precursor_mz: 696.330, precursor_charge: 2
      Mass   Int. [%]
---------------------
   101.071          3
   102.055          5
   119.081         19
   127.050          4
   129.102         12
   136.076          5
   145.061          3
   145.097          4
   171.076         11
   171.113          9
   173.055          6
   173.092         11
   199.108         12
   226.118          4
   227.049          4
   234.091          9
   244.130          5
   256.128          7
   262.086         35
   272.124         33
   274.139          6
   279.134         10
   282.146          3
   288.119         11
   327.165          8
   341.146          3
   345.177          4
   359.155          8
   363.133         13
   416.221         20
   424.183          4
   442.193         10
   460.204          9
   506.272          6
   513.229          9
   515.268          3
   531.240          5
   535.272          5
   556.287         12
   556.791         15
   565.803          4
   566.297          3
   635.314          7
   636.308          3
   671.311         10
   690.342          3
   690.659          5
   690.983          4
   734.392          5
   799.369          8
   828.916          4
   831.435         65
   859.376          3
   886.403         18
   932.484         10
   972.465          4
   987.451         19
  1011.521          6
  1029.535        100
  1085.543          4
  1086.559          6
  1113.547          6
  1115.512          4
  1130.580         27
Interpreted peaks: [(279.134, "y2"), (506.272, "y4"), (635.314, "y5"), (734.392, "y6"), (831.435, "y7"), (416.221, "y7++"), (932.484, "y8"), (1029.535, "y9"), (515.268, "y9++"), (1130.580, "y10"), (565.803, "y10++"), (262.086, "b2"), (363.133, "b3"), (886.403, "b8"), (1113.547, "b10"), (1011.521, "y9-H2O"), (556.791, "y10-H2O++"), (234.091, "a2"), (1085.543, "a10"), (171.113, "TP-CO internal"), (199.108, "TP internal"), (102.055, "E immonium"), (136.076, "Y immonium")]
Peptide: TC[Carbamidomethyl]TPTPVERAPY (very likely, 90%)
Mods: carbamidomethylation on C2; Chemical formula: C60H94N16O20S; Calculated monoisotopic mass: 1390.6551 Da; Explained intensity: 57%; Protein: Dihydropyrimidinase (DPYS, Q14117); Position in protein: 482-493; Taxon: Homo sapiens; Precursor neutral mass: 1390.645 Da; Residues the ladder does not order: T1-C2, R9-A10, P11-Y12

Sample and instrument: The sample under study is from Homo sapiens. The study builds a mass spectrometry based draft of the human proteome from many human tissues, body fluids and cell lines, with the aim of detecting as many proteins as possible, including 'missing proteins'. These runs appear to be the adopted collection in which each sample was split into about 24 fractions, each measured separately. Frag. method: HCD.